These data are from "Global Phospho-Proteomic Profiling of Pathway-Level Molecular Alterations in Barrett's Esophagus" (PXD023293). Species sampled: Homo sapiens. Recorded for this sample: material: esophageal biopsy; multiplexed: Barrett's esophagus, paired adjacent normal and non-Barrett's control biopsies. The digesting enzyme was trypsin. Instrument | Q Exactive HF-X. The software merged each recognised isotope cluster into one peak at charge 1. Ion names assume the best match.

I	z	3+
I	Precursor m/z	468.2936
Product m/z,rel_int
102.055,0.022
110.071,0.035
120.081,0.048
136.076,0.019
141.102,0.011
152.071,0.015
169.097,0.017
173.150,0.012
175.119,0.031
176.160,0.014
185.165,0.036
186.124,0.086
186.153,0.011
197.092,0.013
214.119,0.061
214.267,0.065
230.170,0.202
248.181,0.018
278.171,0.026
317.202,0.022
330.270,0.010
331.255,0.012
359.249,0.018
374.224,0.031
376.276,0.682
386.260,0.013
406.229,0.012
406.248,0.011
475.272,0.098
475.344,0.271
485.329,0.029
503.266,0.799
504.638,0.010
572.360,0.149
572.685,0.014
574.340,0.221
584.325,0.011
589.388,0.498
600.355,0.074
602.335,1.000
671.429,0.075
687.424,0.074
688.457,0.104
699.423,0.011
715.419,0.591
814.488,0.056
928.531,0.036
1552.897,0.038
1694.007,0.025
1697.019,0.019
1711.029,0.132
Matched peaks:
376.276	y1 +K(tmt)
475.344	y2 +V
589.388	y3 +N
688.457	y4 +V
317.202	b1 +(tmt)-S
374.224	b2 +G
503.266	b3 +E
602.335	b4 +V
715.419	b5 +L
814.488	b6 +V
928.531	b7 +N
359.249	y1-NH3
572.360	y3-NH3
671.429	y4-NH3
584.325	b4-H2O
475.272	a3
574.340	a4
687.424	a5
186.124	internal VN-CO
214.119	internal VN
102.055	E immonium
230.170	intact tag
Hits:
  (tmt)-SGEVLVNVK(tmt), very strong
Modified residues: a TMT 6/10/11-plex tag on the N-terminus and a TMT 6/10/11-plex tag on K9
Formula: C57[13C]8H113N13[15N]2O18
Theoretical neutral mass: 1401.8597 Da
Matched intensity: 87%
Protein match: Eukaryotic translation initiation factor 3 subunit I (EIF3I, Q13347)
Measured neutral mass: 1401.859 Da
Order taken from the database: none